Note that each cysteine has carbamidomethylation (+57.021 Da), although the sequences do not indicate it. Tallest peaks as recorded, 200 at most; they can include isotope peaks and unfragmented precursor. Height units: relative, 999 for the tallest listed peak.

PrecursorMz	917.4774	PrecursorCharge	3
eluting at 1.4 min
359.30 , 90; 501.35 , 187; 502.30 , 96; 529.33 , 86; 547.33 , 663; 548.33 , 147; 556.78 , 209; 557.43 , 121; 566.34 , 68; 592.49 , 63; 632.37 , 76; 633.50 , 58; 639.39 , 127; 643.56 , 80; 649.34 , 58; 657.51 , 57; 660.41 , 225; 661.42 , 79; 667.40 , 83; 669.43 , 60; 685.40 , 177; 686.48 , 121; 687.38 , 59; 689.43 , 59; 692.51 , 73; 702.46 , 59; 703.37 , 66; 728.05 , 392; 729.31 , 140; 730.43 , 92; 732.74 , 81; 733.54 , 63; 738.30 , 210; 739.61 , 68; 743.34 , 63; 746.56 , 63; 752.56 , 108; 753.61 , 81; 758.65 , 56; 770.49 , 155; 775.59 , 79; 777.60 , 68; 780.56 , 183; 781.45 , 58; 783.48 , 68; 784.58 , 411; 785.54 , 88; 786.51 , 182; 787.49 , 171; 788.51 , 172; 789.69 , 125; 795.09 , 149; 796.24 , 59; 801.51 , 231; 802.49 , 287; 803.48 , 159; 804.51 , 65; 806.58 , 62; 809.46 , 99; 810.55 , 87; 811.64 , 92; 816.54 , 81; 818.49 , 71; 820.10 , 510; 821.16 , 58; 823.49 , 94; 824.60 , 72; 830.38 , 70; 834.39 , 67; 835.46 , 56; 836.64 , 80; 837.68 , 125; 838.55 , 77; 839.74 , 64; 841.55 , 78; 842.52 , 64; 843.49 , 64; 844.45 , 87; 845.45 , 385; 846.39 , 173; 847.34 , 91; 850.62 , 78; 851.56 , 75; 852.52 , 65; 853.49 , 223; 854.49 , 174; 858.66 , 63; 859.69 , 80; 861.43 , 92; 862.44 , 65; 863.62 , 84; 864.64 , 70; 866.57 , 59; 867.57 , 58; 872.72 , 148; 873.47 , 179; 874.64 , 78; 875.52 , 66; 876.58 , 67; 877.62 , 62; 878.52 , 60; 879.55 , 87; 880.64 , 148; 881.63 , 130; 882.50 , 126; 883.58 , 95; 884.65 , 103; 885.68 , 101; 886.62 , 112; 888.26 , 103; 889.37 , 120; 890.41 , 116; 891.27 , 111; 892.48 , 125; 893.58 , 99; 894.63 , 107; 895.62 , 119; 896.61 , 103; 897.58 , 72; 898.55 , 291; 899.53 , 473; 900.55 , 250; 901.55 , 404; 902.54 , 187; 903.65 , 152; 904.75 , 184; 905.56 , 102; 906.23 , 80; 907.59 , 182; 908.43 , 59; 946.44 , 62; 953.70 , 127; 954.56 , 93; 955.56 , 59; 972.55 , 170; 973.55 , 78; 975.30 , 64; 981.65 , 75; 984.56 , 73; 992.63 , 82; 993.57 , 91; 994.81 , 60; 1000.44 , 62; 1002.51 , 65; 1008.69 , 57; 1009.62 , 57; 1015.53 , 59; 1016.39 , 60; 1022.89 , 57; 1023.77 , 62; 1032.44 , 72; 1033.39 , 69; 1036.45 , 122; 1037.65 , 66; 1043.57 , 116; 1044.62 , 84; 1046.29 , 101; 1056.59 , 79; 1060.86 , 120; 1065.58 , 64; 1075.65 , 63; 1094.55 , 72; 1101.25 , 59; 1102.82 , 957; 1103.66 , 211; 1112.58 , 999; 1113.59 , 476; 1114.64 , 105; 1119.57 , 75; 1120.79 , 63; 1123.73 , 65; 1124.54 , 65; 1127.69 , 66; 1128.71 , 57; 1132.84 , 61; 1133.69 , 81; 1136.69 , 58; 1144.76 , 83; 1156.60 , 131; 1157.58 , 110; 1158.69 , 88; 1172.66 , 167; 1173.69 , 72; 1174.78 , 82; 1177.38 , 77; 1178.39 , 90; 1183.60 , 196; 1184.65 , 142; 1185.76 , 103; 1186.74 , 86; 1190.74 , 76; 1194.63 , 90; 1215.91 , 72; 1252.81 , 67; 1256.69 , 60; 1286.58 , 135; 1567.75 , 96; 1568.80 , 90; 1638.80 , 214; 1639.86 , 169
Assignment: FAGDLGQLVAAQ[Deamidated]NPALAPVAGQIPSDTK 85% or FAGDLGQLVAAQN[Deamidated]PALAPVAGQIPSDTK 5%
Molecular formula: C122H196N32O40
Share of listed intensity explained: 37%
Order not fixed by the main ion series: F1-Q7, P14-A15, V19-A20, P24-S25, D26-K28
Annotated peaks under the best match: 547.33 y5; 660.41 y6; 788.51 y7; 845.45 y8; 1015.53 y10; 1112.58 y11; 1183.60 y12; 689.43 b7; 802.49 b8; 901.55 b9; 972.55 b10; 1043.57 b11; 1172.66 b12; 1286.58 b13; 728.05 b15++; 1567.75 b16; 784.58 b16++; 1638.80 b17; 820.10 b17++; 953.70 b20++; 1046.29 b22++; 1102.82 b23++; 1194.63 b25++; 529.33 y5-H2O; 873.47 a9; 548.33 y5 isotope; 661.42 y6 isotope; 803.48 b8 isotope; 846.39 y8 isotope; 902.54 b9 isotope; 973.55 b10 isotope; 1044.62 b11 isotope; 1113.59 y11 isotope; 1173.69 b12 isotope; 1184.65 y12 isotope; 1568.80 b16 isotope; 1639.86 b17 isotope

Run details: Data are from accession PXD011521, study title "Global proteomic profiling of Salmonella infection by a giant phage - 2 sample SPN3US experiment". Cells pelleted and boiled in SDS buffer; SDS-PAGE with six gel slices per lane; TCEP reduction, iodoacetamide alkylation, trypsin digestion; label-free HPLC-ESI-MS/MS on an LTQ Orbitrap Velos Pro. Proteins were digested with trypsin. Run on LTQ Orbitrap Velos. Fragment tolerance: 0.5 m/z.